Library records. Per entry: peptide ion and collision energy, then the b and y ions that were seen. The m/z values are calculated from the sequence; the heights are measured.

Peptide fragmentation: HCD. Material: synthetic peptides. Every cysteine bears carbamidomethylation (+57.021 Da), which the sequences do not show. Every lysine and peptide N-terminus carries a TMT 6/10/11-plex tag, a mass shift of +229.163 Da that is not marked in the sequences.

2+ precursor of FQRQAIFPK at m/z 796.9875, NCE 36
376.276 270 y1
377.239 90 b1
430.751 30 b5^2
473.328 999 y2
487.293 100 b6^2
505.297 80 b2
544.843 40 y7^2
560.827 100 b7^2
608.872 50 y8^2
609.353 100 b8^2
620.397 330 y3
661.398 150 b3
733.481 70 y4
789.457 50 b4
804.518 100 y5
860.494 90 b5
932.577 100 y6
973.578 200 b6
1088.678 20 y7
1120.646 380 b7
1216.736 50 y8
1217.699 30 b8

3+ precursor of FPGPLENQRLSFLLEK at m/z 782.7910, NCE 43
376.276 579 y1
377.239 999 b1
474.291 40 b2
505.318 280 y2
531.313 270 b3
618.402 220 y3
628.366 20 b4
634.851 20 b9^2
681.919 20 y9^2
731.486 130 y4
738.940 60 y10^2
741.450 100 b5
803.462 30 y11^2
808.443 20 b12^2
864.985 10 b13^2
870.492 80 b6
878.555 60 y5
908.530 40 y13^2
921.527 10 b14^2
937.041 60 y14^2
965.587 100 y6
984.535 30 b7
985.567 240 y15^2
1078.671 50 y7
1112.594 10 b8
1816.053 20 y13

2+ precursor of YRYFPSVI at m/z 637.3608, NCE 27
132.102 70 y1
231.170 110 y2
415.255 170 y4
430.237 130 b4^2
478.763 90 b5^2
522.279 330 b6^2
549.335 40 b2
562.324 50 y5
571.813 999 b7^2
712.398 40 b3
859.466 90 b4
1043.551 70 b6
1142.620 70 b7

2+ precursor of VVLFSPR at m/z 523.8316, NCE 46
175.119 539 y1
272.172 290 y2
329.239 719 b1
359.204 100 y3
428.307 999 b2
506.272 80 y4
541.391 839 b3
619.356 90 y5
688.460 180 b4
718.425 140 y6
775.492 40 b5

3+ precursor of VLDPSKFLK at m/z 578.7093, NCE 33
329.239 40 b1
376.276 20 y1
442.323 20 b2
489.360 10 y2
497.347 10 y4^2
549.850 20 b6^2
557.350 420 b3
589.389 999 y6^2
623.384 10 b7^2
636.428 10 y3
646.903 30 y7^2
679.926 10 b8^2
703.445 40 y8^2

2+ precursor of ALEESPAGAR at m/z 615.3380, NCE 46
175.119 999 y1
246.156 100 y2
301.207 799 b1
303.178 110 y3
374.215 50 y4
414.291 440 b2
471.267 350 y5
543.334 699 b3
558.299 539 y6
672.377 729 b4
687.342 270 y7
759.409 609 b5
816.385 130 y8
856.461 40 b6
927.498 60 b7
929.469 140 y9
984.520 50 b8

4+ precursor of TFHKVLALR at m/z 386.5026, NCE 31
175.119 260 y1
288.203 50 y2
308.176 599 b3^2
324.873 470 b4^3
331.218 230 b1
355.908 40 y7^3
357.895 160 b5^3
359.240 370 y3
395.590 20 b6^3
419.269 20 b7^3
464.829 549 y6^2
472.324 579 y4
478.286 999 b2
486.805 290 b4^2
533.358 60 y7^2
536.339 60 b5^2
571.393 420 y5
606.893 10 y8^2
615.345 30 b3
628.400 10 b7^2

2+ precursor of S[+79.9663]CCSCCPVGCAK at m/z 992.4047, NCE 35
376.276 679 y1
397.169 210 b1
447.313 390 y2
607.344 240 y3
664.365 989 y4
763.433 90 y5
860.486 999 y6
1020.517 250 y7
1124.323 90 b6
1180.547 170 y8
1267.579 130 y9
1587.641 90 y11

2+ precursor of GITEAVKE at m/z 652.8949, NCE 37
287.192 659 b1
400.276 759 b2
501.323 360 b3
505.318 959 y2
579.368 979 b7^2
604.387 410 y3
630.366 949 b4
675.424 679 y4
701.403 999 b5
800.472 859 b6
804.466 310 y5
905.514 789 y6
1018.598 230 y7